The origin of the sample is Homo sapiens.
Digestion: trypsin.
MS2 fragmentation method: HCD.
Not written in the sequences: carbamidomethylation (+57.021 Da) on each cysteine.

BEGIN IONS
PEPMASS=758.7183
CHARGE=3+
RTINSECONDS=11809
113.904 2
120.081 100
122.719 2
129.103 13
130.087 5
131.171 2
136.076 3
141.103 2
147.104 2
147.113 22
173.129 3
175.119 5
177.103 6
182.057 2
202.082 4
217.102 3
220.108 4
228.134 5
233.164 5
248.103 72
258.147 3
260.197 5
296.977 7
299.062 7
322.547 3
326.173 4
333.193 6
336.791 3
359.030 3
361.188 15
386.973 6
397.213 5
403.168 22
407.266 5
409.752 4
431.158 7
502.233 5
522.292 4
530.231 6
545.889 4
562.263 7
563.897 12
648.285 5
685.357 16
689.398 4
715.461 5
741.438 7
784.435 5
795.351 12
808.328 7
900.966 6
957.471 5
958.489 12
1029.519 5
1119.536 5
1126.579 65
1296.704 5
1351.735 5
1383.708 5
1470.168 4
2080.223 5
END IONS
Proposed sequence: [Carbamyl]-GFLNSSELSGLPAGPDREGSLK (confident, 99%)
Mods: carbamylation on the N-terminus
Elemental formula: C97H156N28O35
Protein match: Elongation factor Ts, mitochondrial (TSFM, P43897)
Position in protein: 162-183
Protein's organism: Homo sapiens
Precursor neutral mass: 2273.133 Da
Order taken from the database: G1-F2, N4-S5, S6-L8, G10-L11, G14-D16, R17-S20
Assignments:
| m/z | ion |
|---|---|
| 120.08 | Imm-F |
| 248.10 | b2 |
| 1126.58 | y11 |
| 147.11 | y1 |
| 361.19 | b3 |
| 129.10 | y1-H2O |
| 958.49 | y9 |
| 562.26 | b5 |
| 333.19 | a3 |
| 1383.71 | y14 |
| 260.20 | y2 |
| 957.47 | y19(2+) |
| 1296.70 | y13 |
| 228.13 | internal LN |
| 1029.52 | y10 |
| 130.09 | y1-NH3 |
| 202.08 | internal NS |
| 220.11 | a2 |
| 689.40 | y6 |
| 258.15 | y5-H2O(2+) |